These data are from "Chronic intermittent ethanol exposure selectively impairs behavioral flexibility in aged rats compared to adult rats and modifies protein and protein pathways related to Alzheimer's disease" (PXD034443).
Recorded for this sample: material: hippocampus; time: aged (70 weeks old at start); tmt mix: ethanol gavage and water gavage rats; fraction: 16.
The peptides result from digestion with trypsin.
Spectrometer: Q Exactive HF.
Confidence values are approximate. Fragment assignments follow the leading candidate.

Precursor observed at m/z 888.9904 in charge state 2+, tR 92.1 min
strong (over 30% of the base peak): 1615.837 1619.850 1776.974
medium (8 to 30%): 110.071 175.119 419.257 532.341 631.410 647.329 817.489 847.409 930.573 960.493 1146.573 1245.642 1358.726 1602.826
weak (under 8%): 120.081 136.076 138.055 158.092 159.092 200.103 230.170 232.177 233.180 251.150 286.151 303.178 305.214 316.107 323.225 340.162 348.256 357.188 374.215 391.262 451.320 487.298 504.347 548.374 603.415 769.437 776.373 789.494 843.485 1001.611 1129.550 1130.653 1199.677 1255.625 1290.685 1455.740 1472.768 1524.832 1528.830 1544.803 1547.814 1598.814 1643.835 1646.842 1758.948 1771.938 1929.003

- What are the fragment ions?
  * 175.12 = y1+
* 303.18 = y2+
* 374.22 = y3+
* 487.30 = y4+
* 647.33 = y5+
* 776.37 = y6+
* 847.41 = y7+
* 960.49 = y8+
* 1146.57 = y9+
* 1245.64 = y10+
* 1358.73 = y11+
* 419.26 = b1+
* 532.34 = b2+
* 631.41 = b3+
* 817.49 = b4+
* 930.57 = b5+
* 1001.61 = b6+
* 1130.65 = b7+
* 1290.69 = b8+
* 158.09 = y1-NH3+
* 286.15 = y2-NH3+
* 357.19 = y3-NH3+
* 1129.55 = y9-NH3+
* 391.26 = a1+
* 504.35 = a2+
* 603.42 = a3+
* 789.49 = a4+
* 1776.97 = precursor+
* 159.09 = imm W
* 305.21 = intact tag

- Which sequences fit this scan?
  1. [TMTpro]-NIVWIAEC[Carbamidomethyl]IAQR, probability 0.99